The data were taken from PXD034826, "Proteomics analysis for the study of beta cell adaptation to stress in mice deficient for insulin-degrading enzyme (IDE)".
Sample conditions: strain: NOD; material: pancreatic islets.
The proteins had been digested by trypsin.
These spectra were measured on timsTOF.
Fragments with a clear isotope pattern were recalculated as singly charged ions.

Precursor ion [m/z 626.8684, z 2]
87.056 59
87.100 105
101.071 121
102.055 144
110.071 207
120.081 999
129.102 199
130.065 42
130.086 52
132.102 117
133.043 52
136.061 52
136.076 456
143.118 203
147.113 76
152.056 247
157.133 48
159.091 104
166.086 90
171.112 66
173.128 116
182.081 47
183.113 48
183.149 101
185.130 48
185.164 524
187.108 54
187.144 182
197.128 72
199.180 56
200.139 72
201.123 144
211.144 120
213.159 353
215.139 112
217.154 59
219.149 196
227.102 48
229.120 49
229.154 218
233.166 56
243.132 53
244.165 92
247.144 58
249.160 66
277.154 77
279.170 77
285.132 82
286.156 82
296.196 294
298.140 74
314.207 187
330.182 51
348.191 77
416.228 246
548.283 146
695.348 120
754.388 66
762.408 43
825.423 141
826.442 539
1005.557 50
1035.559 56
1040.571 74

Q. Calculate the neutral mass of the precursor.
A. Subtract 1.00728 from the m/z and multiply the result by 2: 1251.722 Da.

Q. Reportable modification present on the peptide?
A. Nope.

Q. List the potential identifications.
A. LVTLPEAIHFL
Est. probability: 0.99

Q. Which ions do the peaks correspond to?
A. 102.055 immonium E; 110.071 immonium H; 120.081 immonium F; 132.102 y1+; 157.133 int. AI-CO; 173.128 int. VT-CO; 183.113 int. VT-H2O; 183.149 int. LP-CO; 185.130 int. AI; 185.164 a2+; 187.144 int. TL-CO; 197.128 int. TL-H2O; 201.123 int. VT; 211.144 int. LP; 213.159 b2+; 215.139 int. TL; 227.102 int. PE; 279.170 y2+; 285.132 int. HF; 296.196 b3-H2O+; 298.140 int. PEA; 314.207 b3+; 416.228 y3+; 548.283 int. PEAIH; 695.348 int. PEAIHF; 826.442 y7+; 1040.571 y9+